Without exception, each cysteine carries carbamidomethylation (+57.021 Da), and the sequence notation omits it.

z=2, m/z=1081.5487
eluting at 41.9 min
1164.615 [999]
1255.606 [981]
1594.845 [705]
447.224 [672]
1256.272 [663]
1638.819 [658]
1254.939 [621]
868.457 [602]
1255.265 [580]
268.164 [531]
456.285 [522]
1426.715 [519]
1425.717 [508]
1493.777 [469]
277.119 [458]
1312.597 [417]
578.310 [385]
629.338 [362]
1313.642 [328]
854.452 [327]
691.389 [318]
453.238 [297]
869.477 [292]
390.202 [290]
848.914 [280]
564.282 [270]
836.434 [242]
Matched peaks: 268.164: b3, 453.238: b5, 564.282: b7-NH3, 578.310: y5, 691.389: y6, 854.452: y7, 1312.597: y11, 1425.717: y12, 1426.715: y12 13C, 1638.819: y15
Peptide matches: {"APVANAGGVLDDLDYLFGQAR": "probable, 90%"}
PTMs: none | Explained intensity: 32% | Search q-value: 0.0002 | Taxon: Myxococcus xanthus | Measured neutral mass: 2161.083 Da

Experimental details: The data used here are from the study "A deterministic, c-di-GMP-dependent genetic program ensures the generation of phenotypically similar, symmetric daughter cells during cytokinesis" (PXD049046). This sample is of Myxococcus xanthus origin. The sample: material: cells; treatment: biotin 100 µM and cephalexin 35 µg/ml; time: 4 h; medium: 1% CTT liquid medium; extract: streptavidin enrichment of biotinylated proteins, on-bead tryptic digest. The protease here was trypsin. Peptides were fragmented with HCD and the spectra were recorded on Orbitrap Exploris 480.